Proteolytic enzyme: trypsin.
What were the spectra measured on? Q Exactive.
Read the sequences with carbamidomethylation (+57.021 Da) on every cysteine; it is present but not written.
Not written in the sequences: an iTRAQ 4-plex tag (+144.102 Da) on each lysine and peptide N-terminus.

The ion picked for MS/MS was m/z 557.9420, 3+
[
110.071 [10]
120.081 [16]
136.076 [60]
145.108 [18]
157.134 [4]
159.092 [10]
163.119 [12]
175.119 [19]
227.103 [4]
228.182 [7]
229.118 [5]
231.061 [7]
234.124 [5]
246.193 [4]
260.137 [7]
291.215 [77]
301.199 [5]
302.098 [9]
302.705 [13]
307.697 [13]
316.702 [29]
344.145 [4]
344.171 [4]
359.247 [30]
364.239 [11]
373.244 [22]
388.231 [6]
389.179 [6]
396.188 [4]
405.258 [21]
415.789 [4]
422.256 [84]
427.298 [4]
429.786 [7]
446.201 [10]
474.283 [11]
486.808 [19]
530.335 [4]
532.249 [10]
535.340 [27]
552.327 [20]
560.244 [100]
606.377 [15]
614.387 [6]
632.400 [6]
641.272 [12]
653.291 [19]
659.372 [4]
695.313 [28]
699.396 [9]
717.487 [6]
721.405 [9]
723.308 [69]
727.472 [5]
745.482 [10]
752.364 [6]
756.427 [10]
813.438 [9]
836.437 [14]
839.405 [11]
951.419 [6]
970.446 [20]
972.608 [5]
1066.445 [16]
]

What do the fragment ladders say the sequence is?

The precursor, m/z 557.9420 with charge state 3+, has neutral mass 1670.804 Da.

Here is the y series, read from the C-terminus and starting from water plus a proton (19.018):
y1 291.215: +272.197 = K(+144.10)
y2 422.256: +131.041 = M
y3 535.340: +113.084 = L/I
y4 606.377: +71.037 = A
y5 721.405: +115.028 = D
y6 836.437: +115.032 = D
Taking the last y ion from MH+ leaves 835.37 = unidentified residues

b ladder from the N-terminus, baseline proton = 1.007:
b1 260.137: +259.130 = D with the terminal +144.10
b2 389.179: +129.042 = E
b3 446.201: +57.022 = G
b4 560.244: +114.043 = N
b5 723.308: +163.064 = Y
b7 951.419: +228.111 = maybe D + L/I, or E + V, or M + P; order not shown
b8 1066.445: +115.026 = D

The complement of y 836.437 lies 113.07 from b 723.308: L/I

Result: DEGNYLDDALMK, 1670.807 Da (calculated). These steps cannot tell L from I.

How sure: 99%
Marked peaks:
m/z 136.076: Imm-Y
m/z 145.108: cleaved tag
m/z 229.118: int. LD
m/z 231.061: int. DD
m/z 260.137: b1
m/z 291.215: y1
m/z 302.098: int. DDA
m/z 344.145: int. LDD
m/z 389.179: b2
m/z 422.256: y2
m/z 446.201: b3
m/z 532.249: a4
m/z 535.340: y3
m/z 560.244: b4
m/z 606.377: y4
m/z 695.313: a5
m/z 721.405: y5
m/z 723.308: b5
m/z 836.437: y6
m/z 951.419: b7
m/z 1066.445: b8